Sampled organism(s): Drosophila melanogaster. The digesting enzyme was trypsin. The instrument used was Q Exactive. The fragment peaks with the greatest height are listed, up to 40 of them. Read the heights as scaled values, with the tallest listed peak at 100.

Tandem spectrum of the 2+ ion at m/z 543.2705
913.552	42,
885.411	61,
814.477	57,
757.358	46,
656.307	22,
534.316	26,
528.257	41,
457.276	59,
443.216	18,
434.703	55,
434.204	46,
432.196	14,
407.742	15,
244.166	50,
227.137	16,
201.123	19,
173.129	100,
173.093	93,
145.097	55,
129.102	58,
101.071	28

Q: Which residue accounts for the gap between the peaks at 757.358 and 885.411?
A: The gap is 128.053, which matches glutamine (Q), residue mass 128.059.

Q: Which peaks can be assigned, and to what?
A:
- y4, 528.257
- y5, 656.307
- y6, 757.358
- y7, 885.411
- y7^2, 443.216
- b2, 201.123
- y7-H2O^2, 434.204
- y7-NH3^2, 434.703
- a2, 173.129
- immonium Q, 101.071

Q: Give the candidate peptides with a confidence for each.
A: SLQTQHSER, probability 99%

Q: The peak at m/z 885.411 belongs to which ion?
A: The ion at m/z 885.411 is y7, corresponding to the last 7 residues (QTQHSER), charge 1+.

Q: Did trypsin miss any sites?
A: None present.